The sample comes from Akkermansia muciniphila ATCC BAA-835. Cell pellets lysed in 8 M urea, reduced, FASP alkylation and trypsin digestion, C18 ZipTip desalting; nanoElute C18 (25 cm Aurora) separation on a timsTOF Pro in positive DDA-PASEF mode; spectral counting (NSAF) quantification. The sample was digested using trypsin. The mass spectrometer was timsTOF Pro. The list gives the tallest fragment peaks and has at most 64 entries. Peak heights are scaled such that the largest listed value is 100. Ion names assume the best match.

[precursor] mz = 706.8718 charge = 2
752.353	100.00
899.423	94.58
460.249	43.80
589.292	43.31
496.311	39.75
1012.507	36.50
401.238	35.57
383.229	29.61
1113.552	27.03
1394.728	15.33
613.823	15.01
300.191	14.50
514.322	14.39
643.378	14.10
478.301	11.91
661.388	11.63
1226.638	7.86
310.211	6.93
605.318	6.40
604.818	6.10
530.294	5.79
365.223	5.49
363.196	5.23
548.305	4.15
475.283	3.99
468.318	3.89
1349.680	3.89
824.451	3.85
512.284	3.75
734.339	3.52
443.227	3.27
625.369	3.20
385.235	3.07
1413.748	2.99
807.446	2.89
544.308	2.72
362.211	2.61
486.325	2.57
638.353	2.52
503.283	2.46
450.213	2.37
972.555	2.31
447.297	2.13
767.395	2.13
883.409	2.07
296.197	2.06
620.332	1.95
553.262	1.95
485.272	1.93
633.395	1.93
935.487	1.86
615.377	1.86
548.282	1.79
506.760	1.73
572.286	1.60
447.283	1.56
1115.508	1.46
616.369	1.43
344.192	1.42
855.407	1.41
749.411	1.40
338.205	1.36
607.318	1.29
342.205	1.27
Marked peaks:
363.196: y3
460.249: y4
589.292: y5
752.353: y6
899.423: y7
450.213: y7^2
1012.507: y8
506.760: y8^2
1113.552: y9
1226.638: y10
613.823: y10^2
300.191: b3
401.238: b4
514.322: b5
661.388: b6
824.451: b7
443.227: y4-17
734.339: y6-18
604.818: y10-18^2
383.229: b4-18
496.311: b5-18
643.378: b6-18
935.487: b8-18
486.325: a5
633.395: a6
553.262: internal LFYE
605.318: y10-18^2 13C
Best match: SVLTLFYEPSTR - 99%
Modified residues: none | Calculated monoisotopic mass: 1411.7347 Da | Cleavages seen: 8 of 11 | Taxon: Akkermansia muciniphila